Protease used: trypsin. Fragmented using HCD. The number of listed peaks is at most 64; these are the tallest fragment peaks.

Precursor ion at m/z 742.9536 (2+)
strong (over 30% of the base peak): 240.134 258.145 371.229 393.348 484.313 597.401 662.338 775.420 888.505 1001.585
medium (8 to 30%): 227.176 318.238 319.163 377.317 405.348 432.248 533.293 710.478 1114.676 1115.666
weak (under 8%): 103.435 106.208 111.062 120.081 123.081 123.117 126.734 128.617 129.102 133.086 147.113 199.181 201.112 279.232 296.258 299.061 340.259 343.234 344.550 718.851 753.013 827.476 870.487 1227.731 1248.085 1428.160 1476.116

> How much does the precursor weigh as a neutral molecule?
The expression (m/z − 1.00728) × 2 evaluates to 1483.893 Da.

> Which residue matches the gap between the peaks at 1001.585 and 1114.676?
For a gap of 113.091, the match is leucine or isoleucine (L/I), with residue mass 113.084.

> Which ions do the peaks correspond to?
147.113 y(1) | 319.163 y(3) | 432.248 y(4) | 533.293 y(5) | 662.338 y(6) | 775.420 y(7) | 888.505 y(8) | 1001.585 y(9) | 1114.676 y(10) | 258.145 b(2) | 371.229 b(3) | 484.313 b(4) | 597.401 b(5) | 710.478 b(6) | 129.102 y(1)-H2O | 870.487 y(8)-H2O | 240.134 b(2)-H2O | 343.234 a(3) | 199.181 internal IL-CO | 227.176 internal IL | 340.259 internal ILL

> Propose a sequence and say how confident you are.
[+43.0058]-TILLLLLETLGDK
Confidence: firm

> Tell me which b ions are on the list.
b2, b3, b4, b5 and b6.

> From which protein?
CLIP-associating protein 1 (CLASP1, Q7Z460), residues 1346 to 1358 (not unique: other genes encoding it, 1).